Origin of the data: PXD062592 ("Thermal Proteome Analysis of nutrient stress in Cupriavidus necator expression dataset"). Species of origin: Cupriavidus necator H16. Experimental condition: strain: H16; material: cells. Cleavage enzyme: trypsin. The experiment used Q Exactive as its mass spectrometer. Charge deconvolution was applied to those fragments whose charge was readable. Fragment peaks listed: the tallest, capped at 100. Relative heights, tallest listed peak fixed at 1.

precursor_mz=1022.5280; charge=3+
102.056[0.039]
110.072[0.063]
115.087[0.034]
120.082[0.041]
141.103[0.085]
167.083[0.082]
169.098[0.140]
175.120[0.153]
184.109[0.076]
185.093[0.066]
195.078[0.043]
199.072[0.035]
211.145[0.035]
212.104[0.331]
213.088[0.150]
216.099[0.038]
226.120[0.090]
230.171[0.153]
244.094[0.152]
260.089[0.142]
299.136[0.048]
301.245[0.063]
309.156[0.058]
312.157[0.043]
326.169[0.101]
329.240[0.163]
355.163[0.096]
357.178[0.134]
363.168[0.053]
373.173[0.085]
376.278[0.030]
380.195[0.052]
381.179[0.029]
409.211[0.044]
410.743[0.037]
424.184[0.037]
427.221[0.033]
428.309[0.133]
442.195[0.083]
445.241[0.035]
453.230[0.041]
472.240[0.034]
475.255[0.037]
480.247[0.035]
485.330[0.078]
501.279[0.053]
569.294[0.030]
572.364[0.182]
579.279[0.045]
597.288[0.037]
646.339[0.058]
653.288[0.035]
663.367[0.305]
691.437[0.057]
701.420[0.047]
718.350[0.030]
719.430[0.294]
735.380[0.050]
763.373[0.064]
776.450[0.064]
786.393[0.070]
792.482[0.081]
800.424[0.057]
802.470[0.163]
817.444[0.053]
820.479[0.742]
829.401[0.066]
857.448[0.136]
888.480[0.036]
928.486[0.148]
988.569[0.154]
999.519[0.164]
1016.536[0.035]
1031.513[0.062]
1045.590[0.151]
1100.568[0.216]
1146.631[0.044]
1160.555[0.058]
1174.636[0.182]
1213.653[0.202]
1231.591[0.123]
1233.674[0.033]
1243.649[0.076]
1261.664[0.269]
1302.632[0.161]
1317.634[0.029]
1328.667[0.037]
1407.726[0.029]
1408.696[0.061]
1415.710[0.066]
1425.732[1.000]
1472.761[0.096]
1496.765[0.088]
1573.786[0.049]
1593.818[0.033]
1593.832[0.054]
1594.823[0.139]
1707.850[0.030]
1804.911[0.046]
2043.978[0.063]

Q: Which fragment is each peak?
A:
y1 +R: 175.120
y3 +MF: 453.230
y5 +PI: 663.367
y6 +H: 800.424
y7 +G: 857.448
y8 +A: 928.486
y9 +A: 999.519
y10 +T: 1100.568
y11 +L: 1213.653
y12 +D: 1328.667
y13 +P: 1425.732
y14 +A: 1496.765
y15 +P: 1593.818
y16 +N: 1707.850
y17 +P: 1804.911
b1 +[+229.1629]-V: 329.240
b2 +V: 428.309
b3 +G: 485.330
b4 +S: 572.364
b5 +F: 719.430
b6 +T: 820.479
b8 +PA: 988.569
b9 +G: 1045.590
b10 +E: 1174.636
b11 +S: 1261.664
b13 +PN: 1472.761
y5-NH3: 646.339
y13-H2O: 1407.726
y13-NH3: 1408.696
b5-H2O: 701.420
b6-H2O: 802.470
b11-H2O: 1243.649
a1: 301.245
a5: 691.437
a6: 792.482
a10: 1146.631
a11: 1233.674
precursor-H2O^3: 1016.536
internal PA-CO: 141.103
internal SP-H2O: 167.083
internal PA: 169.098
internal PN-CO: 184.109
internal SP: 185.093
internal PI: 211.145
internal PN: 212.104
internal PD: 213.088
internal PAG: 226.120
internal SPN: 299.136
internal PNP: 309.156
internal PDL: 326.169
internal PAGE: 355.163
internal PNPA: 380.195
internal PAPD: 381.179
internal PDLT: 427.221
internal PAGES: 442.195
internal PDLTAA: 569.294
imm(E): 102.056
imm(H): 110.072
imm(F): 120.082
cleaved tag: 230.171

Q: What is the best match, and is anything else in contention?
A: [+229.1629]-VVGSFTPAGESPNPAPDLTAAGHPIMFR
How sure: 0.99

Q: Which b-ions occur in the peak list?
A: b1, b2, b3, b4, b5, b6, b8, b9, b10, b11 and b13.